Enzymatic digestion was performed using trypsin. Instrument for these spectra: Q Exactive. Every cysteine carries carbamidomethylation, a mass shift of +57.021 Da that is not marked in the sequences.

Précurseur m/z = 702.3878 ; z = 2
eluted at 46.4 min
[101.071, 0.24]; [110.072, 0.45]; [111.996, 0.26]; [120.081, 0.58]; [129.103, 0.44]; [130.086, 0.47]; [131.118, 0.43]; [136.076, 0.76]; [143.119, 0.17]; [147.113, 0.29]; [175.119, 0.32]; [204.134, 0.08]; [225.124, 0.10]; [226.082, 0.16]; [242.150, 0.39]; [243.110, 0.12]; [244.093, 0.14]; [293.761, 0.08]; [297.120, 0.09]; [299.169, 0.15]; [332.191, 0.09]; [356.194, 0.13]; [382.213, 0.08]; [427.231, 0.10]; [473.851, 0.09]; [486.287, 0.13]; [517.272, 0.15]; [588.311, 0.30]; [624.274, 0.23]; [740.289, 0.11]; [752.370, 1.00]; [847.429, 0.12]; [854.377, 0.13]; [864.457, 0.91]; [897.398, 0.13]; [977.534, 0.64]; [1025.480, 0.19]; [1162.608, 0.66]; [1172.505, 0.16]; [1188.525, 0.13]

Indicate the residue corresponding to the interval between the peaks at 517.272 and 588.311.
The separation is 71.039, consistent with alanine (A) at residue mass 71.037.

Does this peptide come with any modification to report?
Negative.

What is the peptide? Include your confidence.
1. LQNALYLAVNER | 99%

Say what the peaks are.
101.071 immonium Q, 136.076 immonium Y, 175.119 y(1), 225.124 b(2)-NH3, 226.082 internal-NE-H2O, 242.150 b(2), 243.110 internal-QN, 244.093 internal-NE, 299.169 internal-NAL, 356.194 b(3), 427.231 b(4), 517.272 y(4), 588.311 y(5), 847.429 y(7)-NH3, 864.457 y(7), 977.534 y(8), 1162.608 y(10)